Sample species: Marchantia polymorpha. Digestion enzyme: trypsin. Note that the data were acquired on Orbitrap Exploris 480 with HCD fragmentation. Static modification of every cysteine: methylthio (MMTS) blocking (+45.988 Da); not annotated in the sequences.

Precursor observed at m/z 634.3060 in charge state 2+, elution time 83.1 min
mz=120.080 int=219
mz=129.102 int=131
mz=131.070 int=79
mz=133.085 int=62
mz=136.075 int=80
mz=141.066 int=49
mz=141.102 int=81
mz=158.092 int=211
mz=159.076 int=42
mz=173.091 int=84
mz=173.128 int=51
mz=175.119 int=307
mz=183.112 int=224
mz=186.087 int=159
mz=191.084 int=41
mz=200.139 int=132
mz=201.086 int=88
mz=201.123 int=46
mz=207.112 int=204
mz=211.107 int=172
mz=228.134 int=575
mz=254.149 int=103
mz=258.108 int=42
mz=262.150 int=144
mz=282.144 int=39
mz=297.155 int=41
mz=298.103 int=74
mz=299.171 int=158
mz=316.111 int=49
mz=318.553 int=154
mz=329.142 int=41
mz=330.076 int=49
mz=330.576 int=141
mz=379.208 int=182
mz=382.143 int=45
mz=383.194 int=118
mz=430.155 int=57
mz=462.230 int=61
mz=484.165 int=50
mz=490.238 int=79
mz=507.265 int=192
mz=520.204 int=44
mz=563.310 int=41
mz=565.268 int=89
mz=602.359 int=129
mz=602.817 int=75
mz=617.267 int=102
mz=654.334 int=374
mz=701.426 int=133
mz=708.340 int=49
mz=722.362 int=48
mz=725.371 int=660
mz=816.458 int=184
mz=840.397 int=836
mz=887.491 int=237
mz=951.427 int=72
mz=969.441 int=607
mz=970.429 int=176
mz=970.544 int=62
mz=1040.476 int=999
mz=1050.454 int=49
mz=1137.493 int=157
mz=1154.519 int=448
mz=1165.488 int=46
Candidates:
#1 INAEDAFQGFR	almost certain
PTMs: none | Precursor mass error: -1.5 ppm | Intensity explained: 67% | Backbone bonds with an ion: 9 of 10 | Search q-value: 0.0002
Fragment annotation:
- immonium F, 120.080
- y1-NH3, 158.092
- internal AE-CO, 173.091
- y1, 175.119
- internal NA, 186.087
- a2, 200.139
- internal AE, 201.086
- b2-NH3, 211.107
- b2, 228.134
- b3-NH3, 282.144
- internal AED-H2O, 298.103
- b3, 299.171
- internal AED, 316.111
- y3, 379.208
- internal NAED, 430.155
- y4-NH3, 490.238
- y4, 507.265
- y5, 654.334
- y6-NH3, 708.340
- y6, 725.371
- y7, 840.397
- y8-H2O, 951.427
- y8, 969.441
- y9, 1040.476
- y10-NH3, 1137.493
- y10, 1154.519